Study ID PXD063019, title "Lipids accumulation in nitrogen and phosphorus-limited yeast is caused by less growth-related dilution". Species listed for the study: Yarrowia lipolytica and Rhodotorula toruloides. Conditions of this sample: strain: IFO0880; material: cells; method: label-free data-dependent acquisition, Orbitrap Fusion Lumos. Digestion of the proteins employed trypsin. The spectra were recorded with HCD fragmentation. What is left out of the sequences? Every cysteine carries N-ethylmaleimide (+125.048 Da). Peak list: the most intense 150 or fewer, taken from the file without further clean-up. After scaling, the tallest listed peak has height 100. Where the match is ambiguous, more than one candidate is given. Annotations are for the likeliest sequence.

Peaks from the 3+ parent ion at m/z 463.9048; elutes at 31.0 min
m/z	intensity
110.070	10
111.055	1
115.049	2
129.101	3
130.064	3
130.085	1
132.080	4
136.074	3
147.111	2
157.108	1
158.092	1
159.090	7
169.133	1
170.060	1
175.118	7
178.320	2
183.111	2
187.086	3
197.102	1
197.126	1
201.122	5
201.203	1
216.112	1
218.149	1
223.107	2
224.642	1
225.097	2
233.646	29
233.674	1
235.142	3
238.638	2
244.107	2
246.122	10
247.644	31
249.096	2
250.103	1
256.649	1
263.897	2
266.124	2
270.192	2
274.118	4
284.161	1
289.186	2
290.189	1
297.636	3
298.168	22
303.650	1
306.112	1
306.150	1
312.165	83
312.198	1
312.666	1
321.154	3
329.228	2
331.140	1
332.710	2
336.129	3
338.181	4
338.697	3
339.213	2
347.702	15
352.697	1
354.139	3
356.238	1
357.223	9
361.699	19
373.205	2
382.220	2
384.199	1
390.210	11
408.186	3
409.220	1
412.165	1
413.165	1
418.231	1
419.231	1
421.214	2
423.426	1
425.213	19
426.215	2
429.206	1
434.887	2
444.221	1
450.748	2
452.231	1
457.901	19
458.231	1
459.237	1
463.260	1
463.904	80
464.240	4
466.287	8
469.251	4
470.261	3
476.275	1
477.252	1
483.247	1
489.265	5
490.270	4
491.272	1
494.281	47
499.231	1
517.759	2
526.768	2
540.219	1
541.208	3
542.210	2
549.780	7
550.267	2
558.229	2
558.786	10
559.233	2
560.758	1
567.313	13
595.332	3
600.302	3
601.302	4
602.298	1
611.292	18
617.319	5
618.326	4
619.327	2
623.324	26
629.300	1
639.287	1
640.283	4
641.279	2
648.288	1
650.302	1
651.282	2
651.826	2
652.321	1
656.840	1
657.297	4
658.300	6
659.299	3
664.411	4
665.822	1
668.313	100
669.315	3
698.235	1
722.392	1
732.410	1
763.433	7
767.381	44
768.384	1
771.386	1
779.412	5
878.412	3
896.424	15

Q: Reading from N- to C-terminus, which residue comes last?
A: Arginine (R).

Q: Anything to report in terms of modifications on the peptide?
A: No modifications to list.

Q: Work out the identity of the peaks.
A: [(175.118, "y1 +R"), (338.181, "y2 +Y"), (425.213, "y3 +S"), (611.292, "y4 +W"), (306.150, "y4++"), (668.313, "y5 +G"), (767.381, "y6 +V"), (896.424, "y7 +E"), (560.758, "y9++ +SH"), (270.192, "b2 +RL"), (357.223, "b3 +S"), (494.281, "b4 +H"), (247.644, "b4++"), (623.324, "b5 +E"), (312.165, "b5++"), (722.392, "b6 +V"), (361.699, "b6++"), (779.412, "b7 +G"), (390.210, "b7++"), (483.247, "b8++ +W"), (526.768, "b9++ +S"), (157.108, "y1-H2O"), (158.092, "y1-NH3"), (321.154, "y2-NH3"), (408.186, "y3-NH3"), (297.636, "y4-NH3++"), (650.302, "y5-H2O"), (651.282, "y5-NH3"), (878.412, "y7-H2O"), (339.213, "b3-H2O"), (476.275, "b4-H2O"), (477.252, "b4-NH3"), (238.638, "b4-H2O++"), (303.650, "b5-NH3++"), (352.697, "b6-H2O++"), (517.759, "b9-H2O++"), (329.228, "a3"), (466.287, "a4"), (595.332, "a5"), (457.901, "precursor-H2O+++"), (463.904, "precursor+++"), (183.111, "internal-LS-H2O"), (197.102, "internal-SH-CO"), (201.122, "internal-LS"), (216.112, "internal-GW-CO"), (225.097, "internal-SH"), (244.107, "internal-GW"), (331.140, "internal-GWS"), (336.129, "internal-SHE-H2O"), (354.139, "internal-SHE"), (110.070, "imm H"), (136.074, "imm Y"), (159.090, "imm W"), (312.666, "b5++ M+1"), (426.215, "y3 M+1"), (458.231, "precursor-H2O+++ M+1"), (464.240, "precursor+++ M+1"), (669.315, "y5 M+1"), (768.384, "y6 M+1")]

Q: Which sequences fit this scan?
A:
1) RLSHEVGWSYR - almost certain, 99%
Probable co-eluting peptide: SWESHPVPPPEK, 3+, precursor 463.90. Ions: y1 147.111, b2 274.118, y3 373.205, y4 470.261, y5 567.313, y7 763.433